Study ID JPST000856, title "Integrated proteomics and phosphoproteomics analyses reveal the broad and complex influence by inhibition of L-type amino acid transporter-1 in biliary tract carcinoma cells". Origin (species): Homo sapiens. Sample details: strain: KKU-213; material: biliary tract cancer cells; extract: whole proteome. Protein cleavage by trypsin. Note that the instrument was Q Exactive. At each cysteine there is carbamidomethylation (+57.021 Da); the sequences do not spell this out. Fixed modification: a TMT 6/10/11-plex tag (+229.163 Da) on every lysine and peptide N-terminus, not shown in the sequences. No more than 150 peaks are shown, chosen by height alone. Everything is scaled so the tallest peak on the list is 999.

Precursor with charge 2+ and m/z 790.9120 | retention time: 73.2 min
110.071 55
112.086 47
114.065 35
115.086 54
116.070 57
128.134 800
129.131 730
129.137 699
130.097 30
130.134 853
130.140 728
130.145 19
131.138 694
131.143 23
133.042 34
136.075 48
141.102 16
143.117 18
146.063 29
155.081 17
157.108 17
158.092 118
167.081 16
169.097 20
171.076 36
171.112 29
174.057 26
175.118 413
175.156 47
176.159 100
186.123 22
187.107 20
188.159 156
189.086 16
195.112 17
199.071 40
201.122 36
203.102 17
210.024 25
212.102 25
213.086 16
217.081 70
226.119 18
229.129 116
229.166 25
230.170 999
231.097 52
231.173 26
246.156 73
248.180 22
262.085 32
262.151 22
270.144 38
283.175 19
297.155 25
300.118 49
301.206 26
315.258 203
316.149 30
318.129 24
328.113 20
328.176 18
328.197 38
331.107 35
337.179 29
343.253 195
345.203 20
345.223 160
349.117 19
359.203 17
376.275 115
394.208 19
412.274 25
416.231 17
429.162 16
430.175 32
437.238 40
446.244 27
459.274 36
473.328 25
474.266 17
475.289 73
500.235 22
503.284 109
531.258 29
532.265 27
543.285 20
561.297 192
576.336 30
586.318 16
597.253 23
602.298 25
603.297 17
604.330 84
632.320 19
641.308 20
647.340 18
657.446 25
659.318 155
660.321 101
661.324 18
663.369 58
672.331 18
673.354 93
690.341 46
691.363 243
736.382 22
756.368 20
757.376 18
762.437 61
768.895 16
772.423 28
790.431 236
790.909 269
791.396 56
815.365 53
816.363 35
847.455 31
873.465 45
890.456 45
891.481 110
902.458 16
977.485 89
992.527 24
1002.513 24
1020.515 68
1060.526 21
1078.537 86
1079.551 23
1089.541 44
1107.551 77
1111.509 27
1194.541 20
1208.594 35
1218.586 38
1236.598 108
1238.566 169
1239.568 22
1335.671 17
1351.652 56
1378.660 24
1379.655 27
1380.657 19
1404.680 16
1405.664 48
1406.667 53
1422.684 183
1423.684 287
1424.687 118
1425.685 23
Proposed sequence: LCTSVTESEVAR
Estimated probability: 99%
Runners-up: none in contention
Mods: only the fixed ones; Elemental formula: C62[13C]4H114N17[15N]O24S; Theoretical neutral mass: 1579.8079 Da; Error: +1.0 ppm; Cleavages seen: 10 of 11; Species: Homo sapiens; Stretches of unproven order: V5-T6
Annotated peaks:
175.12  y1 +R
246.16  y2 +A
345.22  y3 +V
474.27  y4 +E
561.30  y5 +S
690.34  y6 +E
890.46  y8 +VT
977.49  y9 +S
1078.54  y10 +T
1238.57  y11 +C
343.25  b1 +L
503.28  b2 +C
604.33  b3 +T
691.36  b4 +S
891.48  b6 +VT
1020.52  b7 +E
1107.55  b8 +S
1236.60  b9 +E
1335.67  b10 +V
157.11  y1-H2O
158.09  y1-NH3
229.13  y2-NH3
328.20  y3-NH3
543.29  y5-H2O
672.33  y6-H2O
1060.53  y10-H2O
531.26  y10-NH3++
586.32  b3-H2O
673.35  b4-H2O
772.42  b5-H2O
873.47  b6-H2O
1002.51  b7-H2O
1089.54  b8-H2O
1218.59  b9-H2O
315.26  a1
475.29  a2
576.34  a3
663.37  a4
992.53  a7
1079.55  a8
1208.59  a9
790.91  parent++
143.12  internal-VA-CO
169.10  internal-SV-H2O
171.08  internal-TS-H2O
171.11  internal-VA
187.11  internal-SV
189.09  internal-TS
199.07  internal-ES-H2O
201.12  internal-VT
203.10  internal-TE-CO
213.09  internal-TE-H2O
217.08  internal-ES
231.10  internal-TE
262.09  internal-CT
300.12  internal-TES-H2O
316.15  internal-SEV
318.13  internal-TES
331.11  internal-CTS-H2O
349.12  internal-CTS
112.09  imm R-NH3
133.04  imm C(cam)
230.17  tag ion
128.13  tag reporter
129.13  tag reporter
129.14  tag reporter
130.13  tag reporter
130.14  tag reporter
130.15  tag reporter
131.14  tag reporter
131.14  tag reporter
231.17  tag ion isotope
1239.57  y11 isotope